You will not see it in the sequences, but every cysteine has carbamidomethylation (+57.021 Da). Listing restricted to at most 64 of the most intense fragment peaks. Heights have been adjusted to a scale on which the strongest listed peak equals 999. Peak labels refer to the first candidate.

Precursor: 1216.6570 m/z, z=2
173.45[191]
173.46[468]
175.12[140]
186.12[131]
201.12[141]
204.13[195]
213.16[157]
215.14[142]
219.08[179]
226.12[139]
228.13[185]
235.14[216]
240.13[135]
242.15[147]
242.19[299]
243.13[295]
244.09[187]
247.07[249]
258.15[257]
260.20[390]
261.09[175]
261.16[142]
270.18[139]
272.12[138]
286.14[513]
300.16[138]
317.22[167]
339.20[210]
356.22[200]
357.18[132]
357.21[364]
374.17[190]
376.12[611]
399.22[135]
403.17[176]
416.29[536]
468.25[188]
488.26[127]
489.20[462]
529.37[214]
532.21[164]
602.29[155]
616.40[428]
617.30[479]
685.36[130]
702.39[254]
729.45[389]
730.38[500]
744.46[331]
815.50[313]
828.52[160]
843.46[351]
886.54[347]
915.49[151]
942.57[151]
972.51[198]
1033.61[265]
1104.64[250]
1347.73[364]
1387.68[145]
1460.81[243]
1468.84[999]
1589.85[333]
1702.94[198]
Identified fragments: {"internal SL": 201.12, "internal VI": 213.16, "internal EL-CO": 215.14, "internal DM-CO": 219.08, "internal LN": 228.13, "internal SLG-H2O": 240.13, "b2": 242.19, "internal EL": 243.13, "internal NE": 244.09, "internal DM": 247.07, "internal SLG": 258.15, "y2": 260.20, "internal ME": 261.09, "internal LGV": 270.18, "b3-H2O": 339.20, "internal ELI": 356.22, "internal ELN": 357.18, "b3": 357.21, "internal MEL": 374.17, "internal DME": 376.12, "y4": 416.29, "b4": 488.26, "internal DMEL": 489.20, "y5": 529.37, "y6": 616.40, "b5": 617.30, "a6": 702.39, "b6": 730.38, "y7": 744.46, "y8": 815.50, "b7": 843.46, "y9": 886.54, "b8": 972.51, "y10": 1033.61, "y11": 1104.64, "y13": 1347.73, "y14": 1460.81, "y15": 1589.85, "y16": 1702.94}
Top hit: LKDMELIELNEAFAAQSLGVIK
Conf.: firm
Mods: none
Precursor error: -1.6 ppm
Matched intensity: 66%
Backbone bonds with an ion: 17 of 21
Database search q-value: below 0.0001
Protein: Acetyl-CoA C-acetyltransferase (atoB, D5RE94)
Position in protein: 308-329
Protein's organism: Fusobacterium nucleatum
Measured neutral mass: 2431.299 Da

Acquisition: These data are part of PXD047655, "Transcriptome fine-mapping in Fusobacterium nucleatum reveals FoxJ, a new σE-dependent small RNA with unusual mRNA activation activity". The sample was taken from Fusobacterium nucleatum subsp. nucleatum ATCC 23726. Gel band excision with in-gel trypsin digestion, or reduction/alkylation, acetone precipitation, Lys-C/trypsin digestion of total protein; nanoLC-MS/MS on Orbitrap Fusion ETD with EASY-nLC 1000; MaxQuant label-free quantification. Sample conditions: strain: ATCC 23726; material: cells; genome: NZ_CP028109.1. Protease for the digest: trypsin. The fragmentation method was HCD, and the measurements were made on Orbitrap Fusion.